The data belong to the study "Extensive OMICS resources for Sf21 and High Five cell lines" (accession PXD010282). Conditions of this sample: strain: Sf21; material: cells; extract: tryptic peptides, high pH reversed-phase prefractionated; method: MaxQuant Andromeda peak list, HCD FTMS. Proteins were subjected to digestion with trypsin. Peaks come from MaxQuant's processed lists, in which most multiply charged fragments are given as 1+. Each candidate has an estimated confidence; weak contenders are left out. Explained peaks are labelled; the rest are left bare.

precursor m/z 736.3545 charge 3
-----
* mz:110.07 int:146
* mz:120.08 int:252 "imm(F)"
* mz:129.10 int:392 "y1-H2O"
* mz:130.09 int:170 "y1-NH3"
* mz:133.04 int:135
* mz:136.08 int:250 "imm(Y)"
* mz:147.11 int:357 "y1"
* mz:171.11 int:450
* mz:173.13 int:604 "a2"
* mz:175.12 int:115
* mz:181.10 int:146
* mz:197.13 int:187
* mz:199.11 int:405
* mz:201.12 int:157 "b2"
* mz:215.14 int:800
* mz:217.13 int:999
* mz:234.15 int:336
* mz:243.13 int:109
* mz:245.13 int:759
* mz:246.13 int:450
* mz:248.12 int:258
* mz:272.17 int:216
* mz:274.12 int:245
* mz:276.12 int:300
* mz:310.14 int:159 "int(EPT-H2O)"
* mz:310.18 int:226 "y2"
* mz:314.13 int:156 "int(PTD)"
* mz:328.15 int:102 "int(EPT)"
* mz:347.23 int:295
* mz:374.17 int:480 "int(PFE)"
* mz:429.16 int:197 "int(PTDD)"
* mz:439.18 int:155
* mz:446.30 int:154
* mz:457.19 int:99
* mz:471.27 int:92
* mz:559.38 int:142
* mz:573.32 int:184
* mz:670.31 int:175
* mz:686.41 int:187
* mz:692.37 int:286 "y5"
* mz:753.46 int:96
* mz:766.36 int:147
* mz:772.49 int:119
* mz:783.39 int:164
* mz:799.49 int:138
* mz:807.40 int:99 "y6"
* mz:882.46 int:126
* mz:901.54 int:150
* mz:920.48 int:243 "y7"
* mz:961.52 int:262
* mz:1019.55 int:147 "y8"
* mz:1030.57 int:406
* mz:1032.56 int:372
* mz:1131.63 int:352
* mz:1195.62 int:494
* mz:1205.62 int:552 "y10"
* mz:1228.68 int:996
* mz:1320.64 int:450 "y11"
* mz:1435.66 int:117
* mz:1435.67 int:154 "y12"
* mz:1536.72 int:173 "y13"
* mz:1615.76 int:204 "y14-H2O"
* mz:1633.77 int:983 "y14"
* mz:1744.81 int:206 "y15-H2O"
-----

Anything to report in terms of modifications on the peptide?
No modification to report.

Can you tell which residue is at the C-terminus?
K, that is, lysine.

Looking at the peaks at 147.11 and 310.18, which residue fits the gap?
Observed difference: 163.07. Matching residue: tyrosine (Y). Residue mass: 163.06.

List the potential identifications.
SLPFEPTDDGEVLDRPEYK [99%]

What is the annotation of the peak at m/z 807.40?
For m/z 807.40, the assignment is y6: the last 6 residues (DRPEYK), charge 1+.